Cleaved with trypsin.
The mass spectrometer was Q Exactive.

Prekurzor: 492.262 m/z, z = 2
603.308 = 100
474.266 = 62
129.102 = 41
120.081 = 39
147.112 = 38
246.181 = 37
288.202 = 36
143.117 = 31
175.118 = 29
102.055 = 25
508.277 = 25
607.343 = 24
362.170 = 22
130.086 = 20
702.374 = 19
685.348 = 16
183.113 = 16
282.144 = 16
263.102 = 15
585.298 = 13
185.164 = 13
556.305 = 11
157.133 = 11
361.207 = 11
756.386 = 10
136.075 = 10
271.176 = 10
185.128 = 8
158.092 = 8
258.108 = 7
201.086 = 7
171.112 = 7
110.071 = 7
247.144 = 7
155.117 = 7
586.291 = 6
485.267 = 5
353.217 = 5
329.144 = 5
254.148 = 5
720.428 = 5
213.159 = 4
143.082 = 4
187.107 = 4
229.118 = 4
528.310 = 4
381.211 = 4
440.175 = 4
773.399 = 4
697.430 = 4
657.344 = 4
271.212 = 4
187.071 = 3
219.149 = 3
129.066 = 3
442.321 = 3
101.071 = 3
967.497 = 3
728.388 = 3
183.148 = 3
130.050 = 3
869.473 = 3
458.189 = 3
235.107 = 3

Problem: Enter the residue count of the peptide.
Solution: A total of 9 residues.

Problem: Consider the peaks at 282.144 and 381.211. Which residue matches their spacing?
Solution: The interval measures 99.067 and matches valine (V), residue mass 99.068.

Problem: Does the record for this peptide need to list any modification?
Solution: Yes, it carries cyclisation to pyroglutamate on the N-terminus.

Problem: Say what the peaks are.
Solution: 175.118 y1, 288.202 y2, 474.266 y4, 603.308 y5, 702.374 y6, 282.144 b3, 381.211 b4, 158.092 y1-NH3, 271.176 y2-NH3, 585.298 y5-H2O, 685.348 y6-NH3, 756.386 y7-NH3, 183.113 a2, 254.148 a3, 353.217 a4, 143.117 int VA-CO, 171.112 int VA, 187.071 int EG, 229.118 int VE, 101.071 imm Q, 102.055 imm E

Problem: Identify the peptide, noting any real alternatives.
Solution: [Gln->pyro-Glu]-QVAVEGELR
Confidence: 99%
Close rivals: nothing close
Apparently also in the isolation window: KVAEGAEALVFDVK (3+, m/z 492.61): 147.112 y1, 246.181 y2, 361.207 y3, 485.267 b5, 508.277 y4, 556.305 b6, 607.343 y5, 720.428 y6, 869.473 b9